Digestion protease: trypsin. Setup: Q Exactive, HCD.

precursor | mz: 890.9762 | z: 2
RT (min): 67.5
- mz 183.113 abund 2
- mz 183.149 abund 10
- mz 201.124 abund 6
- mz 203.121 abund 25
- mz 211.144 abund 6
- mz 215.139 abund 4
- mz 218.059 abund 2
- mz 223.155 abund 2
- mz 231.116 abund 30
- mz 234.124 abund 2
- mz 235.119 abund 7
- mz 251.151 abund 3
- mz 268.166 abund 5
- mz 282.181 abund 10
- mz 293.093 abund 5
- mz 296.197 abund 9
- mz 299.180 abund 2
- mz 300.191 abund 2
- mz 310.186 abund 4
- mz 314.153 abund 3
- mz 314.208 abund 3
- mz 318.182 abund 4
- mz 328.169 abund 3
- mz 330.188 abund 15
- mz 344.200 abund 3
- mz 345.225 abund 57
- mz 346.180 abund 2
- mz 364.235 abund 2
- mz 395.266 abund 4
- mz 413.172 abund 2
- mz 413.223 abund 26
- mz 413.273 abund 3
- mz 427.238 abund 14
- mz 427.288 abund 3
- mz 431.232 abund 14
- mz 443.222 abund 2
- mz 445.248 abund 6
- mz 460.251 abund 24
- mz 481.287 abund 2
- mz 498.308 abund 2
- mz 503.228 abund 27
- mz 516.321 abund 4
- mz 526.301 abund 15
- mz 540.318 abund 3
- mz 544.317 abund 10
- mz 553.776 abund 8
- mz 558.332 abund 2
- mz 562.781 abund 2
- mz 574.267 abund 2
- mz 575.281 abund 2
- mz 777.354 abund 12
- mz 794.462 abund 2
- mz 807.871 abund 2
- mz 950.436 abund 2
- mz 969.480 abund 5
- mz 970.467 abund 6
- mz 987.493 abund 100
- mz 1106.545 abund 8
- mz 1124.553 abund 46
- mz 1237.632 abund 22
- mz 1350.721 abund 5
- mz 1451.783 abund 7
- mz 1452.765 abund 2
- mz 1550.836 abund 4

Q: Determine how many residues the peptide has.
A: Peptide length = 16 residues.

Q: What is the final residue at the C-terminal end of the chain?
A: Arginine, i.e. R.

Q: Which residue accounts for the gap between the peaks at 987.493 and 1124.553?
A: Measured gap 137.060 versus residue mass 137.059: a match to histidine (H).

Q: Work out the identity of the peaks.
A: y3 at 345.225, y4 at 460.251, y5 at 575.281, y7 at 777.354, y9 at 987.493, y10 at 1124.553, y10++ at 562.781, y11 at 1237.632, y12 at 1350.721, y14 at 1550.836, b2 at 231.116, b3 at 330.188, b4 at 431.232, b5 at 544.317, b7 at 794.462, y4-NH3 at 443.222, y9-H2O at 969.480, y9-NH3 at 970.467, y10-H2O at 1106.545, y10-H2O++ at 553.776, b4-H2O at 413.223, b5-H2O at 526.301, a2 at 203.121, a5 at 516.321, int(VT-H2O) at 183.113, int(PI-CO) at 183.149, int(VT) at 201.124, int(PI) at 211.144, int(TL) at 215.139, int(IH-CO) at 223.155, int(HP) at 235.119, int(IH) at 251.151, int(PIA) at 282.181, int(VTL-H2O) at 296.197, int(VVT) at 300.191, int(VTL) at 314.208, int(LIH) at 364.235, int(VVTL) at 413.273

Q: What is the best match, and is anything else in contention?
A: MVVTLIHPIAMDDGLR 99%

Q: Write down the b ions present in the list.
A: b2, b3, b4, b5 and b7.